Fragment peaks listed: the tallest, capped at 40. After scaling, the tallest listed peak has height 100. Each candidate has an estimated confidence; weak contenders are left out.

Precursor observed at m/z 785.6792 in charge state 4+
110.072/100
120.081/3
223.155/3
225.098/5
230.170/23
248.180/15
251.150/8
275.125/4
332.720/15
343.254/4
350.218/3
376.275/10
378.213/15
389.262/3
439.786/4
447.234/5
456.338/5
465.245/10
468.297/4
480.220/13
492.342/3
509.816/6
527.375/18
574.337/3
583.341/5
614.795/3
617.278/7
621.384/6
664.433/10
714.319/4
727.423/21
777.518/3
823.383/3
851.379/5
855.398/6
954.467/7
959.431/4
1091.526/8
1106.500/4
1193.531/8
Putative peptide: [TMT6plex]-ILAHLTGTEFMQDPDEEHLK[TMT6plex]K[TMT6plex] - near certain
Mods: a TMT 6/10/11-plex tag on the N-terminus, a TMT 6/10/11-plex tag on K20 and a TMT 6/10/11-plex tag on K21; Elemental formula: C132[13C]12H230N31[15N]3O41S; Precursor mass error: -3.7 ppm; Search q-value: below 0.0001; Source protein: PDZ and LIM domain protein 7 (PDLIM7, A0A5F5PGQ0); Location: 187-207; Species: Equus caballus; Precursor neutral mass: 3138.688 Da
Fragment assignments:
mz,ion
376.275,y_1
492.342,y_4++
621.384,y_6++
727.423,y_8++
343.254,b_1
456.338,b_2
527.375,b_3
664.433,b_4
332.720,b_4++
777.518,b_5
389.262,b_5++
439.786,b_6++
468.297,b_7++
583.341,b_9++
509.816,b_8-H2O++
574.337,b_9-H2O++
223.155,int. HL-CO
251.150,int. HL
110.072,Imm-H
120.081,Imm-F
230.170,cleaved tag

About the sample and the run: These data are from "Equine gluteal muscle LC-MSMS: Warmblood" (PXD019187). The sample derives from Equus caballus. Recorded for this sample: strain: Warmblood; material: gluteus medius muscle; mixed groups: myofibrillar myopathy and control horses in one TMT10 set; extract: RIPA buffer protein extract, tryptic peptides. Proteolytic enzyme: trypsin. MS instrument: Q Exactive HF.